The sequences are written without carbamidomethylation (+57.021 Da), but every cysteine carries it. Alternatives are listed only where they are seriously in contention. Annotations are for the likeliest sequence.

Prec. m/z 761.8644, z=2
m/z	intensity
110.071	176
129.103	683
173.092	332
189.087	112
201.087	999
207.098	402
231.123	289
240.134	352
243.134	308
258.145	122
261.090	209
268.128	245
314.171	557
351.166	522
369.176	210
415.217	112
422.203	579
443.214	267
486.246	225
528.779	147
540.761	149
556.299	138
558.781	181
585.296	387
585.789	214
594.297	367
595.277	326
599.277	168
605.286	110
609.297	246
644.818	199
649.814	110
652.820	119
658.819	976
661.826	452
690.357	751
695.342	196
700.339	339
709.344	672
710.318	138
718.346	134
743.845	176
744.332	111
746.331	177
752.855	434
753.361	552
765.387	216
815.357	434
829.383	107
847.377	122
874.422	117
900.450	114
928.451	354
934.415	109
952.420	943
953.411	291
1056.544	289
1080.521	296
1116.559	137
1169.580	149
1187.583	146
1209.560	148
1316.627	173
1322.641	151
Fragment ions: y2 207.098, y5 595.277, y7 815.357, y8 952.420, y9 1080.521, y9^2+ 540.761, y10 1209.560, y10^2+ 605.286, y11 1322.641, y11^2+ 661.826, b2 201.087, b3 314.171, b4 443.214, b7 765.387, b8 928.451, b9 1056.544, b9^2+ 528.779, b10 1187.583, b10^2+ 594.297, b11 1316.627, b11^2+ 658.819, b12^2+ 709.344, y2-H2O 189.087, y8-H2O 934.415, y11-H2O^2+ 652.820, b6-H2O 690.357, b10-H2O 1169.580, b10-H2O^2+ 585.296, b10-NH3^2+ 585.789, b11-H2O^2+ 649.814, b12-H2O^2+ 700.339, a2 173.092, a4 415.217, prec-H2O^2+ 752.855, prec-NH3^2+ 753.361, int. EK-H2O 240.134, int. EL 243.134, int. EK 258.145, int. ME 261.090, int. KHGY 486.246, immonium H 110.071
Possible peptides:
1. AELEKHGYKMETS	0.99
Modified residues: none; Chemical formula: C65H103N17O23S; Theoretical neutral mass: 1521.7133 Da; Precursor mass error: +0.6 ppm; Cleavages seen: 11 of 12; Observed mass: 1521.714 Da; Order not fixed by the main ion series: A1-E2

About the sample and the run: Experimental condition: run type: standard. Fragmentation used: HCD. Sample: chemically synthesised peptides.